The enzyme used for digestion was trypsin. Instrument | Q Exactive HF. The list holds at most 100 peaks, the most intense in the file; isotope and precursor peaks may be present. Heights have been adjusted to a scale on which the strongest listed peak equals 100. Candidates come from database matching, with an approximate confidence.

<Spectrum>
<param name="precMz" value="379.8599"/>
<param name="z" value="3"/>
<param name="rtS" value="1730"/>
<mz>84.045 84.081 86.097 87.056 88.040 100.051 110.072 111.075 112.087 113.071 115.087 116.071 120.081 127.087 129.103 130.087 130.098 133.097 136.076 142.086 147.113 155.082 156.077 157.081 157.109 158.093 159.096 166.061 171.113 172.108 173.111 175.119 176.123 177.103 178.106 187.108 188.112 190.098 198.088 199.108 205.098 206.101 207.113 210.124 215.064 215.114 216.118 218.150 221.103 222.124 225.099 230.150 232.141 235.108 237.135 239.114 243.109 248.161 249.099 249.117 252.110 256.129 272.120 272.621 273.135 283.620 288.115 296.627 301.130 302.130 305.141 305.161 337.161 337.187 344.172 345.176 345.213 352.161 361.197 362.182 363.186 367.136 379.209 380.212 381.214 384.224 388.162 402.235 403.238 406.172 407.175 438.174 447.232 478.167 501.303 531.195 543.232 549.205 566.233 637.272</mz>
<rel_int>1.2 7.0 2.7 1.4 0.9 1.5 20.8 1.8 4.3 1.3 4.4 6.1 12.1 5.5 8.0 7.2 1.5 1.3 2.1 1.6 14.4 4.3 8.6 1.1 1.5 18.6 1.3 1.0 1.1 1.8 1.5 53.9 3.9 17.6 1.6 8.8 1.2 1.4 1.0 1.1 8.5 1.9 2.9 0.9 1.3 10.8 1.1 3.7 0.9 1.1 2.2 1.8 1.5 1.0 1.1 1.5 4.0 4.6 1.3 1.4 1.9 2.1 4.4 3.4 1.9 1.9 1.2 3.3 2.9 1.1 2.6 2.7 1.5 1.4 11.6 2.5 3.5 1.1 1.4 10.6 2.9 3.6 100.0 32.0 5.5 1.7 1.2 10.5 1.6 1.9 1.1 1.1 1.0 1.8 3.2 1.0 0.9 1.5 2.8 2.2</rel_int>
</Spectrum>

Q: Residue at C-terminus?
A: It is lysine (K).

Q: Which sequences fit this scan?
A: AQHNDAVGPTK
Probability correct: 99%
Runners-up: none close

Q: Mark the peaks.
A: Imm-Q-NH3 at 84.045, Imm-K-NH3 at 84.081, Imm-N at 87.056, Imm-D at 88.040, Imm-H at 110.072, Imm-H iso1 at 111.075, y2-NH3++ at 116.071, y1-H2O at 129.103, y1-NH3 at 130.087, y1 at 147.113, a2 at 172.108, y2-H2O at 230.150, y2 at 248.161, GPT internal at 256.129, b5++ at 283.620, b3 at 337.161, y3 at 345.213, HND internal at 367.136, y4-H2O at 384.224, y4 at 402.235, y4 iso1 at 403.238, HNDA internal at 438.174, y5 at 501.303, b5-NH3 at 549.205, b5 at 566.233, b6 at 637.272

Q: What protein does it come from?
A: NAD-specific glutamate dehydrogenase (gluD, Q99VD0), residues 60 to 70.

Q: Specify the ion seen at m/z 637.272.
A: Ion: b6. m/z: 637.272. Corresponds to the first 6 residues (AQHNDA), charge 1+.

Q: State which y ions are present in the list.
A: y1, y2, y3, y4 and y5.

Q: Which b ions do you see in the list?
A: b3, b5 and b6.